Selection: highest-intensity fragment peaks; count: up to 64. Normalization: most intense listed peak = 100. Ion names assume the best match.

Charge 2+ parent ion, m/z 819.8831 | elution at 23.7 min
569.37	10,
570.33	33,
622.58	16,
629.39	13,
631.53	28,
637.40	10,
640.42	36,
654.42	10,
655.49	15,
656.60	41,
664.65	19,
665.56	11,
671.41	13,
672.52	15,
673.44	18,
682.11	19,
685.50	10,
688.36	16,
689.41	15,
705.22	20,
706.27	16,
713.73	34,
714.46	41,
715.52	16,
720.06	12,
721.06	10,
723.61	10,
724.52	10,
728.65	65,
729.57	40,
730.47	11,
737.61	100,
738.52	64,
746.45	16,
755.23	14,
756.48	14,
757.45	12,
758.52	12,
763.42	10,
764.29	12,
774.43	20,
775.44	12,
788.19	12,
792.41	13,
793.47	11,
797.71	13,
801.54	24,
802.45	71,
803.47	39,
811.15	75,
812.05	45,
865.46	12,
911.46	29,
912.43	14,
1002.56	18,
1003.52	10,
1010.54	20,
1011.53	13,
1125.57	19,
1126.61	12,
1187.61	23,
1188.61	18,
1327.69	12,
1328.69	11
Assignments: y6 (637.40), y7 +H (774.43), y8 +H (911.46), y9 +V (1010.54), y10 +D (1125.57), y11 2+ +W (656.60), y12 2+ +D (713.73), y13 2+ +V (763.42), b5 (629.39), b7 +VH (865.46), b8 +H (1002.56), b10 +GQ (1187.61), b13 2+ +GTQ (737.61), b12-H2O (1327.69), prec-H2O 2+ (811.15), y7 13C (775.44), y8 13C (912.43), b8 13C (1003.52), y9 13C (1011.53), y10 13C (1126.61), b10 13C (1188.61)
Proposed sequence: IVDWDVHHGQGTQF (near certain)
PTMs: none | Precursor mass error: -4.3 ppm | Intensity explained: 36% | Cleavages seen: 10 of 13 | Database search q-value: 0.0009 | From protein: Protein deacetylase HDAC6 (HDAC6, Q9UBN7) | Position in protein: 249-262 | Order not fixed by the main ion series: G9-Q10, G11-Q13

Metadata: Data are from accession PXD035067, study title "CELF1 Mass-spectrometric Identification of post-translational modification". The analysed material came from Homo sapiens. Sample conditions: strain: MCF-10A; material: cells, GFP-CELF1 immunoprecipitate gel band; genotype: overexpression of GFP-tagged wild-type CELF1; extract: chymotrypsin digest. Digestion was done with chymotrypsin. Mass spectrometer Orbitrap Fusion Lumos, fragmentation CID. Fragment m/z values are accurate only to about 0.5.